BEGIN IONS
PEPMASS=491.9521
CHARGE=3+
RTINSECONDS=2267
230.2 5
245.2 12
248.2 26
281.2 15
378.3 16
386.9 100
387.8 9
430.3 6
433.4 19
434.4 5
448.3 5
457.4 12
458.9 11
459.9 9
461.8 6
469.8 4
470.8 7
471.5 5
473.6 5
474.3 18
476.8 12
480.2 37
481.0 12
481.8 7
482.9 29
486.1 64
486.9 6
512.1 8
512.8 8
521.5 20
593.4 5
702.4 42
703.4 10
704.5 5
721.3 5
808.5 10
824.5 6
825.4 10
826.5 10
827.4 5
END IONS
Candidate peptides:
1. K[TMT6plex]AEGSPNQGK[TMT6plex] (55%)
2. other (45%)
Neutral mass: 1472.834 Da
Annotated peaks:
| m/z | ion |
|---|---|
| 386.9 | y5++ |
| 486.1 | prec-H2O+++ |
| 702.4 | b5 |
| 521.5 | b8++ |
| 433.4 | y2 |
| 281.2 | y3++ |
| 457.4 | b7++ |
| 458.9 | y7++ |
| 703.4 | b5 M+1 |
| 430.3 | y6++ |
| 448.3 | b7-H2O++ |
| 434.4 | y2 M+1 |

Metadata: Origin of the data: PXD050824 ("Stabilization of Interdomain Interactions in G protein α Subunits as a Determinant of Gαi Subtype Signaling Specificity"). This one is from Homo sapiens. Proximity-labeling proteomics compared the interaction partners of the closely related G protein subunits Gαi1 and Gαi2 to explain why Gαi1 engages targets such as PDZ-RhoGEF more strongly. Labeled proteins were digested on bead, multiplexed with TMT 11-plex and fractionated, so each run mixes all conditions. Enzyme: trypsin. The spectra come from Orbitrap Fusion, and fragmentation was by CID. Fragments were measured at unit resolution, so match them within 0.5 m/z.